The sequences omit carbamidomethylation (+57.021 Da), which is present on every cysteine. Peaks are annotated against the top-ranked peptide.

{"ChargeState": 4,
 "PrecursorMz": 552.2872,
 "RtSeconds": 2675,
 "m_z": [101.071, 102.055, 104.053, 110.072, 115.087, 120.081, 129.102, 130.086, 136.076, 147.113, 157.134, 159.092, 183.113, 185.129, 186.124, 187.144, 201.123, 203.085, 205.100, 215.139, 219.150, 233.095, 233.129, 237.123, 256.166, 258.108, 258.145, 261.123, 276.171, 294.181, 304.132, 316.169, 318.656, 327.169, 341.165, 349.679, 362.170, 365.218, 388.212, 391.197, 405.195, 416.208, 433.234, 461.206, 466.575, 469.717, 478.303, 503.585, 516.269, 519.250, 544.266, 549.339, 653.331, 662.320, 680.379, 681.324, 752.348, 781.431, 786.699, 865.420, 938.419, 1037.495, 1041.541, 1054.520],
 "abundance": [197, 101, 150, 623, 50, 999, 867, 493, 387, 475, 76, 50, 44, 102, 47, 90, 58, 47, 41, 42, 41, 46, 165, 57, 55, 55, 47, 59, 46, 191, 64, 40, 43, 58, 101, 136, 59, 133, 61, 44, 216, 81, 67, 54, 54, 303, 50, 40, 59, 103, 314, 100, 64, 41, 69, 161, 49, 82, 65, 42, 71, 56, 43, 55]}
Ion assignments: y1 +K 147.113 | y2 +F 294.181 | y3 +A 365.218 | y3++ 183.113 | y4 +L 478.303 | y5 +A 549.339 | y6 +M 680.379 | y7 +T 781.431 | y9 +PY 1041.541 | b3 +RCV 416.208 | b4 +Q 544.266 | b5 +H 681.324 | b5++ 341.165 | b6++ +Q 405.195 | b7 +E 938.419 | b7++ 469.717 | b8 +V 1037.495 | b8++ 519.250 | y1-H2O 129.102 | y1-NH3 130.086 | y2-H2O 276.171 | b7-NH3++ 461.206 | a3 388.212 | a4 516.269 | a5 653.331 | int AL-CO 157.134 | int AL 185.129 | int MA 203.085 | int TM-CO 205.100 | int TM 233.095 | int PY-CO 233.129 | int ALA 256.166 | int QE 258.108 | int PY 261.123 | int TMA 304.132 | int MAL 316.169 | int PYT 362.170 | immonium Q 101.071 | immonium E 102.055 | immonium M 104.053 | immonium H 110.072 | immonium F 120.081 | immonium Y 136.076
Peptide: RCVQHQEVKPYTMALAFK
Certainty: very high, 99%
Molecular formula: C98H156N28O26S2; Calculated mass: 2205.1187 Da; Precursor mass error: +0.5 ppm; Intensity explained: 86%; Bonds covered: 14 of 17; Precursor neutral mass: 2205.120 Da; Order not fixed by the main ion series: R1-V3, P10-Y11

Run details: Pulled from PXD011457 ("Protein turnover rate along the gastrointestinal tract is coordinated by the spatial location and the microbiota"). Sample from Mus musculus. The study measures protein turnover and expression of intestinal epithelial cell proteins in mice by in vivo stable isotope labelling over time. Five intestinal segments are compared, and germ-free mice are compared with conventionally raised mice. Sample conditions: fraction: SAX fraction pH 3. Proteins were subjected to digestion with trypsin. Fragmentation technique: HCD.